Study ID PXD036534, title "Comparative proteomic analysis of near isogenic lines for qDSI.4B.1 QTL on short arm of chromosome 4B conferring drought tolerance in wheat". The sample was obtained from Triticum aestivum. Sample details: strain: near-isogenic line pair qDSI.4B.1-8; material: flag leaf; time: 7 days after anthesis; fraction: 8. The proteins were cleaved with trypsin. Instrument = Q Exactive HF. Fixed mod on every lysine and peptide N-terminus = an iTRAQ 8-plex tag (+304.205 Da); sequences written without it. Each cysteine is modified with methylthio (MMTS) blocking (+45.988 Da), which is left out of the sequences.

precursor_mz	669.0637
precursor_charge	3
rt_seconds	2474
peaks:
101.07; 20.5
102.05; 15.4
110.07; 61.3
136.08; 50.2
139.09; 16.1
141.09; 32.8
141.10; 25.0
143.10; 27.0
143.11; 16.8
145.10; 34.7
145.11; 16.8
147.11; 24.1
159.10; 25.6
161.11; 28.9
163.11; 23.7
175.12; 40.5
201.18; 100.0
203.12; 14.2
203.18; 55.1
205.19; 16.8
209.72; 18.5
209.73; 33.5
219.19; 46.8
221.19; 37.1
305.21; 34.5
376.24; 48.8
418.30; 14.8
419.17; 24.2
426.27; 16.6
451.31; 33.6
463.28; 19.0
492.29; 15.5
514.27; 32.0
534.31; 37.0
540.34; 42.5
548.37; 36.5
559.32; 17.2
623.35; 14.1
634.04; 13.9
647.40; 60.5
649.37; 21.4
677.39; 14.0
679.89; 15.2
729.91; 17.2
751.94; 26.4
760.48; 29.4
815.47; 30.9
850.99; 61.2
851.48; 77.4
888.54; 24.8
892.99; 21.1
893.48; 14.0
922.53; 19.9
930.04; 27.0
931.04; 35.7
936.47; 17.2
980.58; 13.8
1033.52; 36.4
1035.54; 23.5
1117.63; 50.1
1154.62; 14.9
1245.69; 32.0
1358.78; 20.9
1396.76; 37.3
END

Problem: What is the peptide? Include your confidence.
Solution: ASALIQHEFRPK (prob. 99%)

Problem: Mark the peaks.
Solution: 101.07 is immonium Q, 102.05 is immonium E, 110.07 is immonium H, 305.21 is whole tag, 376.24 is b1, 426.27 is y4^2+, 451.31 is y1, 463.28 is b2, 534.31 is b3, 548.37 is y2, 559.32 is y6^2+, 623.35 is y7^2+, 647.40 is b4, 679.89 is y8^2+, 760.48 is b5, 815.47 is y11^2+, 888.54 is b6, 980.58 is y5, 1117.63 is y6, 1154.62 is b8, 1245.69 is y7, 1358.78 is y8

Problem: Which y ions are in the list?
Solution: y1, y2, y4, y5, y6, y7, y8 and y11.